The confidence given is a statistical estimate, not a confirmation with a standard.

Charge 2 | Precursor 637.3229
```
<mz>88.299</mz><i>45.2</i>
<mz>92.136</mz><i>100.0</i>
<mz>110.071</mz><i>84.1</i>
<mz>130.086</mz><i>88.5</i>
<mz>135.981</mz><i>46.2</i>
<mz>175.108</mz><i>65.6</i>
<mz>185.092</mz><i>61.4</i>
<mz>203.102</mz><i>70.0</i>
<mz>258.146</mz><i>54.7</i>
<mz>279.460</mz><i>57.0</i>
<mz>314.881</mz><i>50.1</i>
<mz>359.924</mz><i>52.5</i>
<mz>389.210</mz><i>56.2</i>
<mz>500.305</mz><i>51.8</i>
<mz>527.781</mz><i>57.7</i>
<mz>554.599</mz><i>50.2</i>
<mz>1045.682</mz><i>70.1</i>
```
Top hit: TTETHTTINQK
Match probability: 0.60
Close rivals: none
Precursor neutral mass: 1272.631 Da
Peak labels:
* 110.07 = Imm-H
* 130.09 = y1-NH3
* 175.11 = a2
* 185.09 = b2-H2O
* 203.10 = b2
* 258.15 = y2-NH3
* 389.21 = y3

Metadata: The peptides result from digestion with trypsin. Which fragmentation method? HCD.